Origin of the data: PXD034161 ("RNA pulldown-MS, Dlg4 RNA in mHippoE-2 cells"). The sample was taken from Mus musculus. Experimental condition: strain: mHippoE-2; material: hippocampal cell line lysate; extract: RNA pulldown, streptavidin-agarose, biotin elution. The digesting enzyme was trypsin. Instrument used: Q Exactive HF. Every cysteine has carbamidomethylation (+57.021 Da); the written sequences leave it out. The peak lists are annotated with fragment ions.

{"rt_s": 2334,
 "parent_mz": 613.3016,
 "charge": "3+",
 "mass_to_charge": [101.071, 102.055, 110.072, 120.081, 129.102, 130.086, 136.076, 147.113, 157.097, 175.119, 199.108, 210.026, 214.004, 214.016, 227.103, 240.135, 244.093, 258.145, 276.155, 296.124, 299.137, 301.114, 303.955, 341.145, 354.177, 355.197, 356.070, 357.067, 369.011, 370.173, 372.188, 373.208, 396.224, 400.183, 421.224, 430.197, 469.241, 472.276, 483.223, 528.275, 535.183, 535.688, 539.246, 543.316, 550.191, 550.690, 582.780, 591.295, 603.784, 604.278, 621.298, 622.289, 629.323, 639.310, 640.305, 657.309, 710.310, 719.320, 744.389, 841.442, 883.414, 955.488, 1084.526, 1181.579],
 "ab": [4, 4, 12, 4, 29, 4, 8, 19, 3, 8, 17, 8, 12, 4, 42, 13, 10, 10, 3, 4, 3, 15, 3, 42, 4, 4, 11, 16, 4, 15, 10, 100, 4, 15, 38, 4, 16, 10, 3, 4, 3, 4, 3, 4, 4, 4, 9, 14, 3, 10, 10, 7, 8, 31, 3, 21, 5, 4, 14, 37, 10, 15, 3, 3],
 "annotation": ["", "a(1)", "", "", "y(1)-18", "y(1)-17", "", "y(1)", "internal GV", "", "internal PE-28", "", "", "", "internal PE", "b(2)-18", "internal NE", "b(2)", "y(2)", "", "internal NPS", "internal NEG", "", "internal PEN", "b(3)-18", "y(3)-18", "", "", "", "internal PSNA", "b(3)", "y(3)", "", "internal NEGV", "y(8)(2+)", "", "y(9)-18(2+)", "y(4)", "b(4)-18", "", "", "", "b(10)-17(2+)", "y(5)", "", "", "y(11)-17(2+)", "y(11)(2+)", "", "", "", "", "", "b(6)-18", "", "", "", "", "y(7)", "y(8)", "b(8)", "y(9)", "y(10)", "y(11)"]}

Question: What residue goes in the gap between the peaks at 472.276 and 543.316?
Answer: A gap of 71.040 fits alanine (A), residue mass 71.037.

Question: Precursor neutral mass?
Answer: Taking the proton mass 1.00728 off the m/z and then multiplying by 3 gives 1836.883 Da.

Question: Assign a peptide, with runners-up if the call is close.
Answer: EKNEGVPENPSNAVPEK [99%]

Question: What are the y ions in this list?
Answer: y1, y2, y3, y4, y5, y7, y8, y9, y10 and y11.

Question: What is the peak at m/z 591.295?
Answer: Ion y(11)(2+) is the peak at m/z 591.295: the last 11 residues (PENPSNAVPEK), charge 2+.

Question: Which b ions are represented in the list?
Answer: b2, b3 and b8.

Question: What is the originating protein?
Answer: Small ribosomal subunit protein uS15m (Mrps15, Q9DC71), residues 238 to 254.